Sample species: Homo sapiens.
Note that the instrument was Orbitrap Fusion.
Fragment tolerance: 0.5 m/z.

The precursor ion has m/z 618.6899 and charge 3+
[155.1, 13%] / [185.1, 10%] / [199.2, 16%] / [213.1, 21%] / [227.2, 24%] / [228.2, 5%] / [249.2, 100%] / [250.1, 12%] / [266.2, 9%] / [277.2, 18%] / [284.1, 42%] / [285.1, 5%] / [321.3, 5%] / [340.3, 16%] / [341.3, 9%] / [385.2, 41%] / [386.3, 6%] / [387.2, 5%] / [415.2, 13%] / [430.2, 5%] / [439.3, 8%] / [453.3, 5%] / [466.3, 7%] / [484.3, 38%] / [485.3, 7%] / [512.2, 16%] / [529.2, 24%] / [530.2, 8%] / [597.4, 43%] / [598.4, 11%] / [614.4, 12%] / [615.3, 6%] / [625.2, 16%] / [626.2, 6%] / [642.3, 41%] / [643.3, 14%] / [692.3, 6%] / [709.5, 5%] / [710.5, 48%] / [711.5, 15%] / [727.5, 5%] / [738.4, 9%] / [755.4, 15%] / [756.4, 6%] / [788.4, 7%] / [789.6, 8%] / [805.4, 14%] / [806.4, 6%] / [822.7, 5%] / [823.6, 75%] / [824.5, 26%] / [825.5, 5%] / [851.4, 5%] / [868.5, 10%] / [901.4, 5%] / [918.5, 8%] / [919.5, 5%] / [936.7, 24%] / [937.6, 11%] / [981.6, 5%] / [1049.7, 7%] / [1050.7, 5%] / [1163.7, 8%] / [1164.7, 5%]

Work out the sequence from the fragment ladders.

The precursor appears at m/z 618.6899 with charge 3+; its neutral mass is 1853.048 Da.

Series: y; read from: C-terminus; start: water plus a proton (19.018):
y ion 155.1: +136.1 = an open gap
y ion 284.1: +129.0 = E
y ion 385.2: +101.1 = T
y ion 484.3: +99.1 = V
y ion 597.4: +113.1 = L/I
y ion 710.5: +113.1 = L/I
y ion 823.6: +113.1 = L/I
y ion 936.7: +113.1 = L/I
y ion 1049.7: +113.0 = L/I
y ion 1163.7: +114.0 = N
MH+ minus the last y ion: 690.4 = an open gap

b-ion ladder, read starting at the N-terminus, from a single proton (1.007):
b2 277.2: +276.2 = a gap (could be E + F, or E + M(+15.99), or L/I + Y, in either order)
b ion 805.4: +528.2 = an open gap
b ion 918.5: +113.1 = L/I

Between the cleavages of b 277.2 and y 1163.7, by the precursor mass: 414.2 = an open gap

These steps get as far as [276.2][414.2]NLLLLLVTE[136.1], leaving the gaps open. Leu and Ile weigh the same, so both are written L.

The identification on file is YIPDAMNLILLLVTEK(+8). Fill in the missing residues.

The gap of 276.2 is YI, calculated 276.147.
The gap of 414.2 is PDAM, calculated 414.157.
The gap of 136.1 is K(+8), calculated 136.109.
The peptide's calculated mass is 1853.046 Da.

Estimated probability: 0.99
Ions assigned: {"155.1": "y1", "284.1": "y2", "385.2": "y3", "484.3": "y4", "597.4": "y5", "710.5": "y6", "823.6": "y7", "936.7": "y8", "1049.7": "y9", "1163.7": "y10", "789.6": "y14^2", "277.2": "b2", "805.4": "b7", "918.5": "b8", "266.2": "y2-H2O", "466.3": "y4-H2O", "788.4": "b7-NH3", "901.4": "b8-NH3", "249.2": "a2", "386.3": "y3 M+1", "485.3": "y4 M+1", "598.4": "y5 M+1", "711.5": "y6 M+1", "806.4": "b7 M+1", "824.5": "y7 M+1", "919.5": "b8 M+1", "937.6": "y8 M+1", "1050.7": "y9 M+1", "1164.7": "y10 M+1"}